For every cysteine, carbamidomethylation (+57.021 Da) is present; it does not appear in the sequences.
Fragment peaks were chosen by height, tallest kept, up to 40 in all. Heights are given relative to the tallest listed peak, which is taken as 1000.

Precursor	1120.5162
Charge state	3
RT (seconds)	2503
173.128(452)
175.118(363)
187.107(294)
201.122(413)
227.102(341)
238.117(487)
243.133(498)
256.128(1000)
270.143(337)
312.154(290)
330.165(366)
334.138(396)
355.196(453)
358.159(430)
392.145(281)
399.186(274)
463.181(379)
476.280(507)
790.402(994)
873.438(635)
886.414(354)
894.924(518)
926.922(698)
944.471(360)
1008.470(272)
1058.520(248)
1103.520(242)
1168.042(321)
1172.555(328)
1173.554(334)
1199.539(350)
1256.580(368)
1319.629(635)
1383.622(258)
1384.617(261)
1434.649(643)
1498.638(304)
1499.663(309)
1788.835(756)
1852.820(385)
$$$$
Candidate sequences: {"VSSLEDFAIEVTSEPEKDFNNAM(+15.99)GQESLTR": "very likely, 90%"}
Modified residues: oxidation on M23 | Molecular formula: C142H223N37O55S | Share of listed intensity explained: 74% | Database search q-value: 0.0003 | Source protein: PSP1 domain protein (Fjoh_0891, A5FLK0) | Organism: Flavobacterium johnsoniae
Interpreted peaks:
y1	175.118
y4	476.280
y7	790.402
y9	1008.470
y12	1383.622
y13	1498.638
y16	1852.820
y16++	926.922
y21++	1199.539
b2	187.107
y8-CH4SO	873.438
y10-CH4SO	1058.520
y11-CH4SO	1172.555
y12-CH4SO	1319.629
y13-CH4SO	1434.649
y16-CH4SO	1788.835
y16-CH4SO++	894.924
b3-H2O	256.128
b9-H2O	944.471
internal-SLE-H2O	312.154
internal-SLE	330.165
internal-DFA	334.138
internal-PEK	355.196
internal-LED	358.159
internal-EDF	392.145
internal-EDFA	463.181
y11-CH4SO isotope	1173.554
y12 isotope	1384.617

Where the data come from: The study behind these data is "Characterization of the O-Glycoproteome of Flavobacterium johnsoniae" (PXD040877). The biological source of the sample is Flavobacterium johnsoniae UW101. Conditions of this sample: strain: UW101; material: soluble fraction; extract: SDS-PAGE gel bands, trypsin digest. The protease here was trypsin. The mass spectrometer used for acquisition was Orbitrap Fusion Lumos.